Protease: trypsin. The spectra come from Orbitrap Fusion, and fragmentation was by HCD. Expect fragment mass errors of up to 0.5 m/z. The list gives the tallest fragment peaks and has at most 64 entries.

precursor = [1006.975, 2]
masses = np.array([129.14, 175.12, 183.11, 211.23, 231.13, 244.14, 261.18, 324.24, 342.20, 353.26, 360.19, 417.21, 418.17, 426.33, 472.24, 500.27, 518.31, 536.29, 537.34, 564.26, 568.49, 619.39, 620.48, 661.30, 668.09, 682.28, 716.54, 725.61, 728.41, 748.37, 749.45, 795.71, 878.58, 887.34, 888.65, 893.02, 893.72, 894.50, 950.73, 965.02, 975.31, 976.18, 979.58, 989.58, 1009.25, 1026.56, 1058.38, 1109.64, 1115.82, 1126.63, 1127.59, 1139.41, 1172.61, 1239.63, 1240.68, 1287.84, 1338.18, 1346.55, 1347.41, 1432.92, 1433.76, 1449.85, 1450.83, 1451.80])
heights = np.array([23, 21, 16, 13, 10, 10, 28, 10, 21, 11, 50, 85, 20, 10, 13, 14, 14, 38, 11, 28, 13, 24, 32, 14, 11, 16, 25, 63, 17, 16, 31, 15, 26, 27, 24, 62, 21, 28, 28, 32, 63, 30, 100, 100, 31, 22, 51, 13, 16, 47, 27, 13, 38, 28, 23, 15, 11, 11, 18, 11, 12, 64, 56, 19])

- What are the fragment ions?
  [(417.21, "b4"), (1449.85, "y12"), (725.61, "y12²⁺"), (1450.83, "y12 M+1"), (360.19, "b3"), (1126.63, "y9"), (536.29, "a5"), (620.48, "y10²⁺"), (1239.63, "y10"), (261.18, "y2"), (564.26, "b5"), (887.34, "b8"), (1127.59, "y9 M+1"), (619.39, "y5"), (1240.68, "y10 M+1"), (129.14, "y1-H2O"), (342.20, "b3-H2O"), (418.17, "b4 M+1"), (661.30, "b6"), (244.14, "y2-NH3")]

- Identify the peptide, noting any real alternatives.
  (pyro)-QTM(ox)GFPLLTYQDRSDNK (prob. 99%)